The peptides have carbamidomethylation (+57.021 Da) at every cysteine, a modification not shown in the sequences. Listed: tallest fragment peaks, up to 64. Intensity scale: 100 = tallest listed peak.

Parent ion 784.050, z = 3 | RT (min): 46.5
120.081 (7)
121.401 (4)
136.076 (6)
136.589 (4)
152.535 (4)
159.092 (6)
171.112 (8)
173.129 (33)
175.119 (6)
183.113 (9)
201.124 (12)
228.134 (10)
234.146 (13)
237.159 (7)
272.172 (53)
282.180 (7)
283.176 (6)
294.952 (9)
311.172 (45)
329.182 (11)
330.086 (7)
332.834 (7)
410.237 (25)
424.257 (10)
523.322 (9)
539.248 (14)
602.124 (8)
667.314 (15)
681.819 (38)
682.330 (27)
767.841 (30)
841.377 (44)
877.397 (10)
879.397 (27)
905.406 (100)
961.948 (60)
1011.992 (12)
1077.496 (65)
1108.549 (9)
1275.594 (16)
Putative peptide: AGVTVLGAFGDSPTPTPDHEEPR
Confidence: 0.99
Modified residues: none
Elemental formula: C102H156N28O36
Monoisotopic mass: 2349.1237 Da
From protein: PILR alpha-associated neural protein (PIANP, Q8IYJ0)
Residues: 234-256
Protein's organism: Homo sapiens
Matched peaks:
ion	m/z
y1	175.12
y2	272.17
y2++	136.59
y5	667.31
y7	879.40
y9	1077.50
y9++	539.25
y11	1275.59
y12++	681.82
y14++	767.84
y15++	841.38
y17++	905.41
y18++	961.95
b3	228.13
b4	329.18
b4-H2O	311.17
b5-H2O	410.24
b6-H2O	523.32
internal-LG	171.11
internal-VT-CO	173.13
internal-VT-H2O	183.11
internal-VT	201.12
immonium F	120.08

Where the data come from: Taxon: Homo sapiens. The technique used to fragment the peptides was HCD.